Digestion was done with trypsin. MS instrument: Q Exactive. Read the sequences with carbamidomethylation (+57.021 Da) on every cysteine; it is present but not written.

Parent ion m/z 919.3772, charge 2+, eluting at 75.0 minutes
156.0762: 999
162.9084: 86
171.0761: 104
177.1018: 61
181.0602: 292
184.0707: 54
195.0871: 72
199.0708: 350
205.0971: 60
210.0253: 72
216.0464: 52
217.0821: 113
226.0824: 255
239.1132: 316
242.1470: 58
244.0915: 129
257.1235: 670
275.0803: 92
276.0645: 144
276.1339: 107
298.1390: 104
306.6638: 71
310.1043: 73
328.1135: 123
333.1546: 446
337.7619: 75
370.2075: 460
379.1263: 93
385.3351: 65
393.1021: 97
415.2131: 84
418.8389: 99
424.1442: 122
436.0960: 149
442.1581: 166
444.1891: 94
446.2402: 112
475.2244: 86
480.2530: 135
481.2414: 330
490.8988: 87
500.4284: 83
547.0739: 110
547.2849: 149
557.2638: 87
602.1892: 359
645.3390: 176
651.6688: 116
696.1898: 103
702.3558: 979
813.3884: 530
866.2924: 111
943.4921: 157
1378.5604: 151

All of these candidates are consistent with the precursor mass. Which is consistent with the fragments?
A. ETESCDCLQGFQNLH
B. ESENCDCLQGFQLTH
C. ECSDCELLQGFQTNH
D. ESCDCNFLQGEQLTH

B, which is ESENCDCLQGFQLTH.

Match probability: 99%
Interpreted peaks:
- 156.0762: y1+
- 257.1235: y2+
- 370.2075: y3+
- 645.3390: y5+
- 702.3558: y6+
- 943.4921: y8+
- 1378.5604: y11+
- 217.0821: b2+
- 239.1132: y2-H2O+
- 480.2530: y4-H2O+
- 481.2414: y4-NH3+
- 813.3884: y7-NH3+
- 199.0708: b2-H2O+
- 328.1135: b3-H2O+
- 442.1581: b4-H2O+
- 602.1892: b5-H2O+
- 177.1018: int(GF-CO)
- 205.0971: int(GF)
- 226.0824: int(EN-H2O)
- 242.1470: int(LQ)
- 244.0915: int(EN)
- 275.0803: int(NC)
- 276.0645: int(CD)
- 276.1339: int(FQ)
- 333.1546: int(QGF)
- 436.0960: int(CDC)
- 446.2402: int(LQGF)